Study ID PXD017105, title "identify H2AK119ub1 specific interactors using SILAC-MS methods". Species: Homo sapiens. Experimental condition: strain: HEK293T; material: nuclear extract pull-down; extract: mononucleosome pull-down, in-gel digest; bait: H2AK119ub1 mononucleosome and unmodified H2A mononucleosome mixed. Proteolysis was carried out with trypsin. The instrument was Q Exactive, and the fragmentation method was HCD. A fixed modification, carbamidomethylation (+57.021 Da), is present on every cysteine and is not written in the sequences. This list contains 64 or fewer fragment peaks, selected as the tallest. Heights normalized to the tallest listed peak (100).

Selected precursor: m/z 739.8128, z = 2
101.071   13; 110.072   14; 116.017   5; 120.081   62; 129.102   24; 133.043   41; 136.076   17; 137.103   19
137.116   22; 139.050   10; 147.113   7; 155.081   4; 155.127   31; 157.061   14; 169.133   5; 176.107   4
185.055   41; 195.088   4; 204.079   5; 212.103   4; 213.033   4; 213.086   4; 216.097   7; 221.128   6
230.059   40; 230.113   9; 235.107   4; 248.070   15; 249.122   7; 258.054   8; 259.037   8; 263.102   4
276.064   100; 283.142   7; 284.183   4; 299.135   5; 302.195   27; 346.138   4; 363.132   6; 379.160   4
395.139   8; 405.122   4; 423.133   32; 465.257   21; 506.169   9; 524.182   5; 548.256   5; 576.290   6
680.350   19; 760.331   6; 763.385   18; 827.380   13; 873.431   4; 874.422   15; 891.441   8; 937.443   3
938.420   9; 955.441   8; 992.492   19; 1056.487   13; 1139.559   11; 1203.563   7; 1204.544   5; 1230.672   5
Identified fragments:
* 101.071 = Imm-Q
* 120.081 = Imm-F
* 133.043 = a(1)
* 136.076 = Imm-Y
* 137.116 = y(1)-H2O
* 155.127 = y(1)
* 212.103 = TQ-H2O internal
* 216.097 = SQ internal
* 221.128 = FT-CO internal
* 230.113 = TQ internal
* 235.107 = DF-CO internal
* 248.070 = a(2)
* 249.122 = FT internal
* 258.054 = b(2)-H2O
* 263.102 = DF internal
* 276.064 = b(2)
* 284.183 = y(2)-H2O
* 302.195 = y(2)
* 363.132 = QM(+15.99)S internal
* 379.160 = SQY internal
* 395.139 = a(3)
* 405.122 = b(3)-H2O
* 423.133 = b(3)
* 465.257 = y(3)
* 506.169 = b(4)-H2O
* 524.182 = b(4)
* 576.290 = y(4)-NH3
* 680.350 = y(5)
* 763.385 = y(6)-CH4SO
* 827.380 = y(6)
* 891.441 = y(7)-CH4SO
* 937.443 = y(7)-H2O
* 938.420 = y(7)-NH3
* 955.441 = y(7)
* 992.492 = y(8)-CH4SO
* 1056.487 = y(8)
* 1139.559 = y(9)-CH4SO
* 1203.563 = y(9)
Putative peptide: CDFTQM(+15.99)SQYFK(+8.01), probability 0.99
PTMs: oxidation on M6 and a heavy SILAC label on K11 | Monoisotopic mass: 1477.6097 Da | From protein: DNA topoisomerase 1 (TOP1, P11387) | Residues: 300-310 | Protein's organism: Homo sapiens | Observed mass: 1477.611 Da | Stretches of unproven order: C1-D2, S7-Q8